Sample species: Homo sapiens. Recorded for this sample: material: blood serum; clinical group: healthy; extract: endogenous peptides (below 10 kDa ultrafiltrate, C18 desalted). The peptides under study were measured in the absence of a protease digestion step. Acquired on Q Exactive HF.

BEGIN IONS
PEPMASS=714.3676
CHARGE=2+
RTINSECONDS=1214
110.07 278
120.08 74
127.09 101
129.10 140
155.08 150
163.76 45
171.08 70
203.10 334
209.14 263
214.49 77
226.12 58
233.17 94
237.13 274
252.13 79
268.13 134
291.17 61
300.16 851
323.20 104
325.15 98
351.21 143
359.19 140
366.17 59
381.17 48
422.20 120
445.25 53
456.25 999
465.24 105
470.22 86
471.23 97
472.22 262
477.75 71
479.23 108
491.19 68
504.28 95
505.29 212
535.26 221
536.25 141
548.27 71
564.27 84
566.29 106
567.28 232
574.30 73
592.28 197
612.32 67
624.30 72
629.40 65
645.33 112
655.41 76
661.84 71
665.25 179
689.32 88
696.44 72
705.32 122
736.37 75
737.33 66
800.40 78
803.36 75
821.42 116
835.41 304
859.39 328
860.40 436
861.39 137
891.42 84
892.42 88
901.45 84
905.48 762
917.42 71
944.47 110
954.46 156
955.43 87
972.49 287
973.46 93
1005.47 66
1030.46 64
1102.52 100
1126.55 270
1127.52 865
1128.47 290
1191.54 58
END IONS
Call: HVEVTPHTAPPGVS (near certain)
Chemical formula: C63H98N18O20
Monoisotopic mass: 1426.7205 Da
Explained intensity: 25%
From protein: Lipopolysaccharide-responsive and beige-like anchor protein (LRBA, P50851)
Residues: 1618-1631
Organism: Homo sapiens
Observed mass: 1426.721 Da
Explained peaks:
- 456.25: y5+
- 972.49: b9+
- 110.07: immonium H
- 237.13: b2+
- 209.14: a2+
- 954.46: b9-H2O+
- 359.19: y4+
- 645.33: b6-H2O+
- 566.29: b5+
- 465.24: b4+
- 901.45: b8+
- 252.13: internal PPG
- 800.40: b7+
- 548.27: b5-H2O+
- 477.75: b9-H2O++
- 661.84: b13++
- 366.17: b3+